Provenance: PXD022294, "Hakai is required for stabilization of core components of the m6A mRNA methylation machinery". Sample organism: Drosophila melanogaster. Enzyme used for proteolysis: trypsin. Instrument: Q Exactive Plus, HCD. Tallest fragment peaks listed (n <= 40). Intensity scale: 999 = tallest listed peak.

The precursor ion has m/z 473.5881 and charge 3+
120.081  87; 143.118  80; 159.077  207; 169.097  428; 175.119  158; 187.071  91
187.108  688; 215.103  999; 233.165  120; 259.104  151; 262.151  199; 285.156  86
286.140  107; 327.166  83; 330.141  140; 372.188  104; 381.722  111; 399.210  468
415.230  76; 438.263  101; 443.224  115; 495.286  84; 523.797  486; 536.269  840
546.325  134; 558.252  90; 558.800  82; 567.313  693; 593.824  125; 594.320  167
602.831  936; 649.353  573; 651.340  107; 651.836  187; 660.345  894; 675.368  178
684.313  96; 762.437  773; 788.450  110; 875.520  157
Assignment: VDASGNILIHHSR
Certainty: 0.99
Mods: none; Theoretical neutral mass: 1417.7426 Da; Precursor mass error: -0.1 ppm; Bonds covered: 12 of 12; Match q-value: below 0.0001; Protein match: Protein MON2 homolog (mon2, Q9VLT1); Protein's organism: Drosophila melanogaster
Explained peaks: 175.119: y1+, 262.151: y2+, 399.210: y3+, 536.269: y4+, 649.353: y5+, 762.437: y6+, 381.722: y6++, 875.520: y7+, 438.263: y7++, 495.286: y8++, 523.797: y9++, 567.313: y10++, 602.831: y11++, 660.345: y12++, 215.103: b2+, 286.140: b3+, 558.800: y10-NH3++, 593.824: y11-H2O++, 594.320: y11-NH3++, 651.340: y12-H2O++, 651.836: y12-NH3++, 187.108: a2+, 159.077: internal AS, 187.071: internal DA, 259.104: internal SGN, 285.156: internal GNI, 330.141: internal ASGN, 372.188: internal SGNI